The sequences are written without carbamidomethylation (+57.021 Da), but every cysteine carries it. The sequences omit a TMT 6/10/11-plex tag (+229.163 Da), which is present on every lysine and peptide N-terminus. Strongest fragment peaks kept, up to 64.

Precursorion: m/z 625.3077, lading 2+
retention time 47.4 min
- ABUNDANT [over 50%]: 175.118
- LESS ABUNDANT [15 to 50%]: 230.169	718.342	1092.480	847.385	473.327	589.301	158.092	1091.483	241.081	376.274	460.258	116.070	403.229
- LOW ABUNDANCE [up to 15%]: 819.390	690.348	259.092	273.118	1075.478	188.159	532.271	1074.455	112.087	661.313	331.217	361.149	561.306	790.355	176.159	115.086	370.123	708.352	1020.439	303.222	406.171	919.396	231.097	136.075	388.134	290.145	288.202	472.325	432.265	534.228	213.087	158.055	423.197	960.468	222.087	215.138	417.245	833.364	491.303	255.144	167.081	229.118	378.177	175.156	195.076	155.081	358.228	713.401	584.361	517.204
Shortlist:
1. TEEEEIDR (0.99)
PTMs: only the fixed ones
Molecular formula: C48[13C]4H85N12[15N]O22
Precursor error: -2.3 ppm
Matched intensity: 61%
Bond coverage: 7 of 7
From protein: Splicing factor 3B subunit 2 (SF3B2, Q13435)
Position in protein: 698-705
Explained peaks:
y1 175.118
intact tag 230.169
b4 718.342
b5 847.385
b3 589.301
y1-17 158.092
EE-18 internal 241.081
b2 460.258
y3 403.229
a5 819.390
a4 690.348
EE internal 259.092
y2-17 273.118
y4 532.271
imm(R-17) 112.087
y5 661.313
b1 331.217
a3 561.306
y6 790.355
EEE-18 internal 370.123
a1 303.222
y7 919.396
EE-28 internal 231.097
EEE internal 388.134
y2 290.145
a2 432.265
b6 960.468
ID internal 229.118

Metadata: The sample was prepared from Homo sapiens. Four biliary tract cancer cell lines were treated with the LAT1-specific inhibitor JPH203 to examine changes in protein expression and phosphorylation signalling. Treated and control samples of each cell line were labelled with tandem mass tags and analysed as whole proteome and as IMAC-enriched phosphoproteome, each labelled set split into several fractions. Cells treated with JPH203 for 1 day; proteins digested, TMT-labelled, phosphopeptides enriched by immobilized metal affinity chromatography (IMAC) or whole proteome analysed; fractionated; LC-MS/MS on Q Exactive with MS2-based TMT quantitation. Sample conditions: strain: KKU-213; material: biliary tract cancer cells; extract: whole proteome. Protease: trypsin. The spectra were recorded on Q Exactive.